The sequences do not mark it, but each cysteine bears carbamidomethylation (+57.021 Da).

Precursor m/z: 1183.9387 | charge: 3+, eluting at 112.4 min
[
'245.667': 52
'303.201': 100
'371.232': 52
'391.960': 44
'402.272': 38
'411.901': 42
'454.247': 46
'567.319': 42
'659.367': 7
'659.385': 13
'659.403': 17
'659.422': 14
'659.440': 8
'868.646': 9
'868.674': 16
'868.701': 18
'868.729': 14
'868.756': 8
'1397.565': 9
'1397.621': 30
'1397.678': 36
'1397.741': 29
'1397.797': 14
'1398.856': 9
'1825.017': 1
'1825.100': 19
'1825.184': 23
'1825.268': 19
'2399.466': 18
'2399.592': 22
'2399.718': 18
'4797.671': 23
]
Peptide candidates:
* ELGVPAVWLQPGTYNDEVLAYANENFGTVVVGK, low
Precursor neutral mass: 3548.794 Da
Fragment annotation:
y3	303.201
y4	402.272
y7	659.403
b6	567.319
internal PAVW	454.247

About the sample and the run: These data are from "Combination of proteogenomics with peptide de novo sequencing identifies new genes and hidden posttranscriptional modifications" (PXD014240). Sample origin: Sordaria macrospora. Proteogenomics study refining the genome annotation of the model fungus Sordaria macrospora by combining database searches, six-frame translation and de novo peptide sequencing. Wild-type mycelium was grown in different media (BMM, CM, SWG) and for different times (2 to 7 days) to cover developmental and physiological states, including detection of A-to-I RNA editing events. Sample details: strain: R19027 (wild type); genotype: wild type; genome: PRJNA391581; material: mycelium; time: 7 days; medium: BMM liquid medium; method: trypsin digestion, pH 8. Digestion of the proteins employed trypsin.